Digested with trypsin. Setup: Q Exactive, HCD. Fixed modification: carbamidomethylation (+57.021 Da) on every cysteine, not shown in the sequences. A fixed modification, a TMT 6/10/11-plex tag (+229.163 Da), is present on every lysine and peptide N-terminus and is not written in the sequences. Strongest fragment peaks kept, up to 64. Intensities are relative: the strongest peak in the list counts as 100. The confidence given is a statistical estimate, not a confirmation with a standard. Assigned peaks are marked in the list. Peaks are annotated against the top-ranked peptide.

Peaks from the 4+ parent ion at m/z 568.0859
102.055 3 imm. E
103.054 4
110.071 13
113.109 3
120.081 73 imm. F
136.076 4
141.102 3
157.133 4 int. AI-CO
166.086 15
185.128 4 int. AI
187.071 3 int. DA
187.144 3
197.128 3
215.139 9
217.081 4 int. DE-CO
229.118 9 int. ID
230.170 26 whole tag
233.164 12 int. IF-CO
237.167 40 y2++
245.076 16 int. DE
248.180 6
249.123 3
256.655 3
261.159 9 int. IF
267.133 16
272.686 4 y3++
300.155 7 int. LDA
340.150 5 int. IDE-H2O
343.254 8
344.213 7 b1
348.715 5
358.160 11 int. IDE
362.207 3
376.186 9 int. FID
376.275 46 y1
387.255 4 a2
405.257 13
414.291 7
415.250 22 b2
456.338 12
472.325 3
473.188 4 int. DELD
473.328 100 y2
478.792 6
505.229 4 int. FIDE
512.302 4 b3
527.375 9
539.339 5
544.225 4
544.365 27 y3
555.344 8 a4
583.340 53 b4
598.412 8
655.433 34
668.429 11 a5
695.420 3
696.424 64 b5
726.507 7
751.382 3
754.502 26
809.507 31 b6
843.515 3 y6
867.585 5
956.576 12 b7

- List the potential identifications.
  NAPAIIFIDELDAIAPK (99%)